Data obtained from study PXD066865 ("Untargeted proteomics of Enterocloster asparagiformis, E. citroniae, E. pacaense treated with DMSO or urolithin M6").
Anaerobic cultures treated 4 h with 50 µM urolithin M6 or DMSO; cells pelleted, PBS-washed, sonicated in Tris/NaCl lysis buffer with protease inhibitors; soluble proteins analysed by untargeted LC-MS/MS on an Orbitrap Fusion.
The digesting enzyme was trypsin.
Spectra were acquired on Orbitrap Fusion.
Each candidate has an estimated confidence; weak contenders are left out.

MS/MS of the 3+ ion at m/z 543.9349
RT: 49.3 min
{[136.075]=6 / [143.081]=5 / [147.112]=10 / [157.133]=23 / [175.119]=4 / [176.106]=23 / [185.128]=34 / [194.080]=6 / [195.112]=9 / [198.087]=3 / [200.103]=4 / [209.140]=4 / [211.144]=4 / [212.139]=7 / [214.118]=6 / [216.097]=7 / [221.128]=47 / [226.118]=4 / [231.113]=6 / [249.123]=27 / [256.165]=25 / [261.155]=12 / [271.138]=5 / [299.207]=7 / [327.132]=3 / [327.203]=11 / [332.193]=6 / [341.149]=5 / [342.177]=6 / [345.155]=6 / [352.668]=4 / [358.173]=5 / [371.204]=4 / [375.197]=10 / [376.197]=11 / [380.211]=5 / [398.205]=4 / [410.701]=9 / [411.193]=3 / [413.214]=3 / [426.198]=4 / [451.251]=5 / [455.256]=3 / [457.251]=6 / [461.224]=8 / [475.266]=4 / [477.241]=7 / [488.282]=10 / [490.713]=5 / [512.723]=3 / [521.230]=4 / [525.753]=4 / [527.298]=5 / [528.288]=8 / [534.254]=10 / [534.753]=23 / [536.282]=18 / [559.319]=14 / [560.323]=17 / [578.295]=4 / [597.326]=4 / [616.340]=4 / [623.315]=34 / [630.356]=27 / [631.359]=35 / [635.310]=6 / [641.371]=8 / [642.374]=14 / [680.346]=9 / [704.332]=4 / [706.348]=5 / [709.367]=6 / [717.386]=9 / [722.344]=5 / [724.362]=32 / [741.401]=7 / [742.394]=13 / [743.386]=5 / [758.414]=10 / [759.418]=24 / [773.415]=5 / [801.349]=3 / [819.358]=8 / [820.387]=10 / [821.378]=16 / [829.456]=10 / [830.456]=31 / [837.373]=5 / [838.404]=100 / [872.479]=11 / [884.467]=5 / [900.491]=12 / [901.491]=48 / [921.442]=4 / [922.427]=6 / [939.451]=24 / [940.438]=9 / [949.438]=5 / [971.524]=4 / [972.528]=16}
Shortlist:
#1 AKYVM(ox)ALDSGTTSNR [highly likely]
Modified residues: oxidation on M5
Theoretical neutral mass: 1628.7828 Da
Share of listed intensity explained: 6%
Neutral mass: 1628.783 Da
Stretches of unproven order: A1-A6, S13-N14
Ions assigned:
- 136.08: imm. Y
- 175.12: y1+
- 352.67: y7-H2O++
- 376.20: y3+
- 477.24: y4+
- 578.30: y5+
- 635.31: y6+
- 680.35: b6+
- 704.33: y7-H2O+
- 722.34: y7+
- 819.36: y8-H2O+
- 837.37: y8+